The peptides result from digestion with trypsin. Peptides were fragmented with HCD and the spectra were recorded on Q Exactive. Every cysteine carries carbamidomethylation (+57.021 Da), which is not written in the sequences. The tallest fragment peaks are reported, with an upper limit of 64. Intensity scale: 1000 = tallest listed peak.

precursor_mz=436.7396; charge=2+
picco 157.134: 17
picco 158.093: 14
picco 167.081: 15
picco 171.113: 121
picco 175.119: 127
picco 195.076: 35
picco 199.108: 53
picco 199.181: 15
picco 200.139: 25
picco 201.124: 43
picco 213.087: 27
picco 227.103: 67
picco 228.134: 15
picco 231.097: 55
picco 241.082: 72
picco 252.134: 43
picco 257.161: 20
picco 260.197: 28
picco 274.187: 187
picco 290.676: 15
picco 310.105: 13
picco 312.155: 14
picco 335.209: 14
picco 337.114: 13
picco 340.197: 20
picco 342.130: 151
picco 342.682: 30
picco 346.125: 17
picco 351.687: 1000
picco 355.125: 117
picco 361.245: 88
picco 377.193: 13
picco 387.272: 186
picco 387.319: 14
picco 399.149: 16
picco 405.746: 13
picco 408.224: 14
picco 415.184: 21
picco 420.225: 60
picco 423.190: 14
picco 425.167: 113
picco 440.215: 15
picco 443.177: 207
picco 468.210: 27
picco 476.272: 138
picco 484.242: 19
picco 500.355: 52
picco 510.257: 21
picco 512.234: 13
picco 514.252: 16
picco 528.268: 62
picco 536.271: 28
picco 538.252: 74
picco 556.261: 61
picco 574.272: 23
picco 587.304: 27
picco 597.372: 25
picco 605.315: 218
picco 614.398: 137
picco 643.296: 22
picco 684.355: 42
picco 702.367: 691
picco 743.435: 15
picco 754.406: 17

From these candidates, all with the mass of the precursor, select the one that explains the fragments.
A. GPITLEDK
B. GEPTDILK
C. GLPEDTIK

Answer C: GLPEDTIK.

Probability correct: 0.99
Marked peaks:
260.197,y2+ +IK
361.245,y3+ +T
476.272,y4+ +D
605.315,y5+ +E
702.367,y6+ +P
351.687,y6++
171.113,b2+ +GL
512.234,b5+ +PED
587.304,y5-H2O+
684.355,y6-H2O+
342.682,y6-H2O++
484.242,a5+
199.108,int. PE-CO
227.103,int. PE
342.130,int. PED
346.125,int. EDT
443.177,int. PEDT
556.261,int. PEDTI